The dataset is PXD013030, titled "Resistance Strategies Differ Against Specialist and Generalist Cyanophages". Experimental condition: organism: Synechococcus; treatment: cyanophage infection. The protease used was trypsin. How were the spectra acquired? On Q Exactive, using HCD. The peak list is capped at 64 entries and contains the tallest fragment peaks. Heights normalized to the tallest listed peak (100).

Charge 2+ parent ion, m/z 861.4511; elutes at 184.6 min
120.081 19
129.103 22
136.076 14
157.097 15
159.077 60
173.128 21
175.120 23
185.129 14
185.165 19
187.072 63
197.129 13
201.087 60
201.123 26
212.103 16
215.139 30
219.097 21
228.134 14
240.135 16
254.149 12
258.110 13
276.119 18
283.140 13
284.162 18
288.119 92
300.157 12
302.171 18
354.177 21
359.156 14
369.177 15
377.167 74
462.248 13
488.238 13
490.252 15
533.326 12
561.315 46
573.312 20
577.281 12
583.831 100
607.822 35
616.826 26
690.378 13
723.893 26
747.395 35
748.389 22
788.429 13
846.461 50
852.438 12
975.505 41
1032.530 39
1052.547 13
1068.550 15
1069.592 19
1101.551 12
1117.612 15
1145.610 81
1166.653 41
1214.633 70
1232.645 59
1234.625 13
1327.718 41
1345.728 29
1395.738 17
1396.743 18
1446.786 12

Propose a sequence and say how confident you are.
GVAPHVWVEGLSITGEA
ID confidence: confident

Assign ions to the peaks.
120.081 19 ?
129.103 22 a2
136.076 14 ?
157.097 15 b2
159.077 60 internal-TG
173.128 21 internal-LS-CO
175.120 23 ?
185.129 14 ?
185.165 19 ?
187.072 63 internal-EG
197.129 13 internal-IT-H2O
201.087 60 y2-H2O
201.123 26 internal-LS
212.103 16 ?
215.139 30 internal-IT
219.097 21 y2
228.134 14 b3
240.135 16 ?
254.149 12 ?
258.110 13 y3-H2O
276.119 18 y3
283.140 13 ?
284.162 18 internal-SIT-H2O
288.119 92 internal-TGE
300.157 12 internal-EGL
302.171 18 internal-SIT
354.177 21 ?
359.156 14 y4-H2O
369.177 15 ?
377.167 74 y4
462.248 13 b5
488.238 13 ?
490.252 15 y5
533.326 12 ?
561.315 46 b6
573.312 20 b11++
577.281 12 y6
583.831 100 ?
607.822 35 b12-H2O++
616.826 26 b12++
690.378 13 ?
723.893 26 b14++
747.395 35 b7
748.389 22 ?
788.429 13 ?
846.461 50 b8
852.438 12 parent-H2O++
975.505 41 b9
1032.530 39 b10
1052.547 13 ?
1068.550 15 ?
1069.592 19 ?
1101.551 12 ?
1117.612 15 a11
1145.610 81 b11
1166.653 41 ?
1214.633 70 b12-H2O
1232.645 59 b12
1234.625 13 ?
1327.718 41 b13-H2O
1345.728 29 b13
1395.738 17 ?
1396.743 18 ?
1446.786 12 b14

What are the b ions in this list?
b2, b3, b5, b6, b7, b8, b9, b10, b11, b12, b13 and b14.

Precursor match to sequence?
The deviation from the calculated m/z of 861.4465 is +5.3 ppm.